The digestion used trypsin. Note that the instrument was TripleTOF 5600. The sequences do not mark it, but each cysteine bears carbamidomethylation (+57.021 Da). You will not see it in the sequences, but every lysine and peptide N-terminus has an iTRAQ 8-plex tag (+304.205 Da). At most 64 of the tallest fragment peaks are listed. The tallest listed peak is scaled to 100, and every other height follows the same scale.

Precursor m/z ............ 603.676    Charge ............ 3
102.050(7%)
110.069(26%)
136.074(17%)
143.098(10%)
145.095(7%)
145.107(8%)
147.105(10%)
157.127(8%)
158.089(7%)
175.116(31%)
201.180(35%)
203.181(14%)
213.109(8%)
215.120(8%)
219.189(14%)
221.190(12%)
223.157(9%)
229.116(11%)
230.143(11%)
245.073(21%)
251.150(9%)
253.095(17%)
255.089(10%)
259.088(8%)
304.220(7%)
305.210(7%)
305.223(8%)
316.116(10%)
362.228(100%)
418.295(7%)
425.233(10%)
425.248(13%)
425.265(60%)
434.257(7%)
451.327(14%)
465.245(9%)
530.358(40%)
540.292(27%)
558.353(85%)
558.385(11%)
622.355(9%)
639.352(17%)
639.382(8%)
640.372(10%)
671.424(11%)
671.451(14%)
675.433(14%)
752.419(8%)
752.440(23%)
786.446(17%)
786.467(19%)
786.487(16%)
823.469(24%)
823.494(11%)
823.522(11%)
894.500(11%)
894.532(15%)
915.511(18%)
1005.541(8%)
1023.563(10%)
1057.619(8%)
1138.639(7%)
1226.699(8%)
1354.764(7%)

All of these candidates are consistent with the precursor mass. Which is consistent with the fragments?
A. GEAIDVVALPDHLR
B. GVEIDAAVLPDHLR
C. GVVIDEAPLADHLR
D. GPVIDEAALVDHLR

GPVIDEAALVDHLR, labeled D. Matching the b and y ions to the spectrum gives 4 for A, 5 for B, 4 for C and 13 for D.

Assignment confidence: very high, 99%
Identified fragments:
mz,ion
110.069,immonium H
175.116,y1+
223.157,internal HL-CO
229.116,internal ID
251.150,internal HL
253.095,internal DH
305.210,cleaved tag
362.228,b1+
425.265,y3+
465.245,internal LVDH
530.358,a3+
540.292,y4+
558.353,b3+
639.352,y5+
671.451,b4+
752.419,b12-H2O++
752.440,y6+
786.467,b5+
823.469,y7+
894.500,y8+
915.511,b6+
1005.541,y9-H2O+
1023.563,y9+